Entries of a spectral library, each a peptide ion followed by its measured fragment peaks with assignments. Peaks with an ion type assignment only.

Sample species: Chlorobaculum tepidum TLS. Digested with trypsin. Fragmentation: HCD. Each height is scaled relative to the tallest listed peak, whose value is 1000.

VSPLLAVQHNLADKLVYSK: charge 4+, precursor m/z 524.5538
187.108 / 781 [b2]
234.145 / 754 [y2]
280.166 / 255 [internal SPL-H2O]
298.176 / 524 [internal SPL]
299.171 / 189 [internal AVQ]
324.228 / 448 [internal PLL]
395.266 / 218 [internal PLLA]
397.208 / 857 [y3]
411.261 / 398 [internal SPLL]
478.027 / 254 [y17++++]
478.278 / 499 [y17++++ M+1]
478.529 / 434 [y17++++ M+2]
496.277 / 662 [y4]
575.827 / 256 [y10++]
609.361 / 266 [y5]
644.355 / 387 [y11++]
644.858 / 516 [y11++ M+1]
699.878 / 236 [y12-NH3++]
737.459 / 332 [y6]
757.919 / 309 [y13++]
793.439 / 637 [y14++]
793.939 / 815 [y14++ M+1]
849.978 / 506 [y15++]
850.481 / 1000 [y15++ M+1]
906.516 / 249 [y16++]
907.022 / 421 [y16++ M+1]
923.522 / 241 [y8]
1150.650 / 372 [y10]
1287.709 / 328 [y11]
P(correct): 99%

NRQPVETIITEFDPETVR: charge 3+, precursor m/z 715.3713
187.144 / 132 [internal TI-CO]
197.129 / 82 [internal PV]
199.108 / 94 [internal PE-CO]
199.181 / 66 [internal II-CO]
201.123 / 58 [internal TV]
203.102 / 55 [internal ET-CO]
213.086 / 99 [internal DP]
215.139 / 241 [internal TI]
227.102 / 130 [internal PE]
227.175 / 55 [internal II]
231.097 / 81 [internal ET]
326.171 / 134 [internal PVE]
375.237 / 56 [y3]
399.210 / 79 [b3]
404.208 / 108 [b7-H2O++]
413.213 / 68 [b7++]
460.752 / 76 [b8-H2O++]
595.332 / 66 [b5]
601.331 / 1000 [y5]
724.373 / 167 [b6]
807.410 / 236 [b7-H2O]
825.421 / 297 [b7]
863.424 / 222 [y7]
910.507 / 134 [a8]
938.505 / 341 [b8]
992.468 / 106 [y8]
1023.591 / 53 [a9]
1051.588 / 106 [b9]
1076.495 / 76 [y9-NH3]
1093.516 / 308 [y9]
1189.584 / 153 [y10-NH3]
1206.596 / 101 [y10]
P(correct): 99%

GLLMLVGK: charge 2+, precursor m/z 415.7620
186.124 / 146 [y2-H2O]
187.107 / 48 [y2-NH3]
204.134 / 1000 [y2]
270.181 / 54 [internal LVG]
284.197 / 132 [b3]
303.203 / 739 [y3]
344.200 / 46 [internal MLV]
358.216 / 330 [internal LLM]
547.327 / 518 [y5]
660.411 / 444 [y6]
P(correct): 95%

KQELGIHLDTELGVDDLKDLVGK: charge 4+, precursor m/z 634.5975
186.124 / 363 [y2-H2O]
201.123 / 216 [internal LD-CO]
204.134 / 1000 [y2]
229.118 / 331 [internal LD]
231.098 / 163 [internal TE]
240.134 / 252 [b2-NH3]
243.133 / 174 [internal EL]
258.108 / 190 [internal QE]
303.203 / 299 [y3]
386.750 / 312 [y7++]
403.730 / 371 [b7++]
416.287 / 163 [y4]
444.262 / 157 [y8++]
517.785 / 314 [b9++]
531.314 / 517 [y5]
579.820 / 281 [y11++]
630.340 / 283 [precursor-NH3++++]
630.592 / 535 [precursor-NH3++++ M+1]
632.831 / 475 [b11++]
659.409 / 646 [y6]
669.393 / 612 [b6]
689.372 / 241 [b12++]
707.366 / 162 [b19+++]
717.883 / 614 [b13++]
772.493 / 304 [y7]
806.452 / 240 [b7]
865.462 / 240 [y16++]
882.444 / 253 [b16++]
887.518 / 300 [y8]
924.992 / 142 [y17-H2O++]
1002.543 / 470 [y9]
1158.636 / 547 [y11]
1264.651 / 144 [b11]
P(correct): 99%